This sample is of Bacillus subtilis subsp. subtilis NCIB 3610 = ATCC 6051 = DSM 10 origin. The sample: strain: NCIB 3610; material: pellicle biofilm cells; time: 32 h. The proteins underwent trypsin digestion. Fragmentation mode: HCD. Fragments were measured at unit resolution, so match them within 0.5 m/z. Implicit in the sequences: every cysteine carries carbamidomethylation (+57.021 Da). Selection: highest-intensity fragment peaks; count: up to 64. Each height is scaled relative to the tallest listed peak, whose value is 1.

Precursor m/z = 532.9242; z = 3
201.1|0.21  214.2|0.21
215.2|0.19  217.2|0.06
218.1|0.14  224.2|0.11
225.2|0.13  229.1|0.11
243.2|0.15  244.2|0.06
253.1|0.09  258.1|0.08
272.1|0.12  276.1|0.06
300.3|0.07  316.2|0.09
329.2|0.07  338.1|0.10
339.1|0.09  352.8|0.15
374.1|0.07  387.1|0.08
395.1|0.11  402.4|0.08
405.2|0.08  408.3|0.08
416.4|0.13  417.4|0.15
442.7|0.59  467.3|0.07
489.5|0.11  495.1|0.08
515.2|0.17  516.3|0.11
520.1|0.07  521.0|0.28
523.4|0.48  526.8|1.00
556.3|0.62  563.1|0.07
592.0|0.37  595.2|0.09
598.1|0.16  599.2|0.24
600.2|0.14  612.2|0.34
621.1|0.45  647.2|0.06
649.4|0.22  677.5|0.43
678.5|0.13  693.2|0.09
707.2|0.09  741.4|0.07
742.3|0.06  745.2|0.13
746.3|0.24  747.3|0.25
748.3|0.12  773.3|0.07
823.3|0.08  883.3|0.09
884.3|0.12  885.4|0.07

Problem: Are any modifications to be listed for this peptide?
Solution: Modifications to report: none.

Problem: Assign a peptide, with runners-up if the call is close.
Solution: LWDHPDEFRPER, near certain

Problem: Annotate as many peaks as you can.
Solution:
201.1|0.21[y3 2+]  214.2|0.21[none]
215.2|0.19[none]  217.2|0.06[none]
218.1|0.14[none]  224.2|0.11[none]
225.2|0.13[none]  229.1|0.11[none]
243.2|0.15[none]  244.2|0.06[none]
253.1|0.09[none]  258.1|0.08[none]
272.1|0.12[none]  276.1|0.06[none]
300.3|0.07[b2]  316.2|0.09[none]
329.2|0.07[none]  338.1|0.10[none]
339.1|0.09[none]  352.8|0.15[y5 2+]
374.1|0.07[none]  387.1|0.08[a3]
395.1|0.11[y9 3+]  402.4|0.08[none]
405.2|0.08[none]  408.3|0.08[none]
416.4|0.13[none]  417.4|0.15[y6 2+]
442.7|0.59[none]  467.3|0.07[none]
489.5|0.11[none]  495.1|0.08[none]
515.2|0.17[none]  516.3|0.11[none]
520.1|0.07[none]  521.0|0.28[b8 2+]
523.4|0.48[y8 2+]  526.8|1.00[precursor-H2O 3+]
556.3|0.62[none]  563.1|0.07[none]
592.0|0.37[y9 2+]  595.2|0.09[none]
598.1|0.16[none]  599.2|0.24[b9 2+]
600.2|0.14[none]  612.2|0.34[none]
621.1|0.45[none]  647.2|0.06[b10 2+]
649.4|0.22[y10 2+ or b5]  677.5|0.43[none]
678.5|0.13[none]  693.2|0.09[none]
707.2|0.09[none]  741.4|0.07[none]
742.3|0.06[none]  745.2|0.13[none]
746.3|0.24[none]  747.3|0.25[none]
748.3|0.12[none]  773.3|0.07[none]
823.3|0.08[none]  883.3|0.09[none]
884.3|0.12[none]  885.4|0.07[none]